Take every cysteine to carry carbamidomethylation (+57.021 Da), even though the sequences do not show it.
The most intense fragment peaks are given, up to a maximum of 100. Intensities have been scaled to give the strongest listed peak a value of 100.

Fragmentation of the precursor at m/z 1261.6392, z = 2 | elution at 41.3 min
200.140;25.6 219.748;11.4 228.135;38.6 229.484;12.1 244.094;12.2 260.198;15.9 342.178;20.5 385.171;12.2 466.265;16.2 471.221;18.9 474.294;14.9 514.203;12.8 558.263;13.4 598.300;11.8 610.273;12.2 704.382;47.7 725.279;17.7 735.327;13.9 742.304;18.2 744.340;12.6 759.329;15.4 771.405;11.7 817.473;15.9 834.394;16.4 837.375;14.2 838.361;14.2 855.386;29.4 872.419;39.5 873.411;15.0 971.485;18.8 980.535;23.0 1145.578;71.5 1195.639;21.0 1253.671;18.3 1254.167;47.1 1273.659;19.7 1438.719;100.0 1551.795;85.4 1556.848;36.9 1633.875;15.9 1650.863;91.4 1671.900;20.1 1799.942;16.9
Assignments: 260.198 (y2 +LK); 474.294 (y4 +DV); 704.382 (y6 +TE); 817.473 (y7 +I); 980.535 (y8 +Y); 1195.639 (y10 +TN); 1438.719 (y12 +NE); 1551.795 (y13 +I); 1650.863 (y14 +V); 228.135 (b2 +NL); 342.178 (b3 +N); 471.221 (b4 +E); 558.263 (b5 +S); 759.329 (b7 +SN); 872.419 (b8 +I); 971.485 (b9 +V); 742.304 (b7-NH3); 855.386 (b8-NH3); 200.140 (a2); 244.094 (internal NE)
Top candidate: NLNESSNIVINETNYITEDVLK [0.99]
Modifications: none | Chemical formula: C108H176N28O41 | Monoisotopic mass: 2521.2548 Da

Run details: Experimental condition: organism: Plasmodium falciparum; strain: NF54; extract: streptavidin pull-down of biotinylated proteins; method: nanoLC-MS/MS Orbitrap Exploris 480 DDA positive mode. Protease for the digest: trypsin. Dissociation method: HCD.